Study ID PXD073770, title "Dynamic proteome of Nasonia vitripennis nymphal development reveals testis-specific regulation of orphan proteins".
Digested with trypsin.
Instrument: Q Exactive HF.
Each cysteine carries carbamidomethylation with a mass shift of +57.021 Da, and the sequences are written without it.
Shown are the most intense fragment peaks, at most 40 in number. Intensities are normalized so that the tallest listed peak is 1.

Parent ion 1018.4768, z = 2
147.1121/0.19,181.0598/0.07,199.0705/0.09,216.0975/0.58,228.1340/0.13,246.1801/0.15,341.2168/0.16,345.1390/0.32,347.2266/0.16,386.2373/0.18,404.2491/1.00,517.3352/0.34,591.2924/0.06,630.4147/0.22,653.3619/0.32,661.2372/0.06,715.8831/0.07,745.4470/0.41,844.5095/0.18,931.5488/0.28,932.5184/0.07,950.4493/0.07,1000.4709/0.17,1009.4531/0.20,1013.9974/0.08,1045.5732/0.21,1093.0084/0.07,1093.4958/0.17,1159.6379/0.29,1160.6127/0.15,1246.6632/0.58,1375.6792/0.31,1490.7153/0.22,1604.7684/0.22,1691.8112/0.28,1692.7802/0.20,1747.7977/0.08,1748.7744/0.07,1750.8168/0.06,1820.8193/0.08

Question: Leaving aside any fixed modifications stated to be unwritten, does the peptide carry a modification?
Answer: No modification to report.

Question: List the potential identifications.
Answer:
* SQESNDESNNSVDLIGTVK	secure

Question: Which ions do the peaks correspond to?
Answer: 147.1121: y1+, 199.0705: b2-NH3+, 216.0975: b2+, 246.1801: y2+, 345.1390: b3+, 347.2266: y3+, 386.2373: y4-H2O+, 404.2491: y4+, 517.3352: y5+, 630.4147: y6+, 661.2372: b6+, 745.4470: y7+, 844.5095: y8+, 931.5488: y9+, 1009.4531: parent-H2O++, 1045.5732: y10+, 1159.6379: y11+, 1246.6632: y12+, 1375.6792: y13+, 1490.7153: y14+, 1604.7684: y15+, 1691.8112: y16+, 1820.8193: y17+